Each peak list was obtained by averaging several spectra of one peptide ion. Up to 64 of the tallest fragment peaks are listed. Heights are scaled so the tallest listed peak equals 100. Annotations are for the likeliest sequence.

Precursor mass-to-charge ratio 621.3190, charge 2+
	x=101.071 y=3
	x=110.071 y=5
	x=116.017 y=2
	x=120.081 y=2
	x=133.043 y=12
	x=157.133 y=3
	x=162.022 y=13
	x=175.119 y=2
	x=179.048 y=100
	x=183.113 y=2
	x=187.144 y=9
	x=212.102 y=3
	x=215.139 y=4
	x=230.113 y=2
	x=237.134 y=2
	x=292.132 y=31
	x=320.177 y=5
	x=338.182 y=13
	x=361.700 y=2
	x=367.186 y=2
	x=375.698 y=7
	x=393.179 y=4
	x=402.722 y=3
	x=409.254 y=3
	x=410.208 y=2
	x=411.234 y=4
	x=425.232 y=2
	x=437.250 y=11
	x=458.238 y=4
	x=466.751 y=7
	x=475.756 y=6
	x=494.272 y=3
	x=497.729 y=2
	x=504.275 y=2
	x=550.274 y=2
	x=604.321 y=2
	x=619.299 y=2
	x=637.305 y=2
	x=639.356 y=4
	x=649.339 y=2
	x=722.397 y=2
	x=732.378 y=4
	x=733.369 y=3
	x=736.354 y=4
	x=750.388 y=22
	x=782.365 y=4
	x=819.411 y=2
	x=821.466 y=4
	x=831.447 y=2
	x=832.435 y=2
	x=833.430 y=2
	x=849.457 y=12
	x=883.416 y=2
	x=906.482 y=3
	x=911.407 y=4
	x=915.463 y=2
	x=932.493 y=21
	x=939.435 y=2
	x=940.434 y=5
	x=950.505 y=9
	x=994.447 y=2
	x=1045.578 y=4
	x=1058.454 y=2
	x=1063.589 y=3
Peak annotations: y1 = 179.048, y2 = 292.132, y3 = 393.179, b3 = 338.182, b4 = 437.250, b5 = 494.272, b7 = 750.388, b7 2+ = 375.698, b8 = 849.457, b8 2+ = 425.232, b9 = 950.505, b9 2+ = 475.756, b10 = 1063.589, b2-H2O = 183.113, b6-H2O = 604.321, b7-H2O = 732.378, b7-NH3 = 733.369, b7-NH3 2+ = 367.186, b8-H2O = 831.447, b8-NH3 = 832.435, b9-H2O = 932.493, b9-H2O 2+ = 466.751, b10-H2O = 1045.578, a4 = 409.254, a7 = 722.397, a8 = 821.466, internal TL-CO = 187.144, internal TL = 215.139, internal HV = 237.134, imm(Q) = 101.071, imm(H) = 110.071, imm(C(cam)) = 133.043
First choice: LSHVGQQVTLC(+57.02)
Assignment confidence: 0.99
Modifications: carbamidomethylation on C11 | Formula: C52H88N16O17S | Calculated mass: 1240.6234 Da | Share of listed intensity explained: 77% | Cleavages seen: 7 of 10 | From protein: Aspartate--tRNA ligase (aspS, P21889) | Position in protein: 11-21 | Residues the ladder does not order: L1-H3

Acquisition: The material is from Escherichia coli. MS2 fragmentation method: HCD.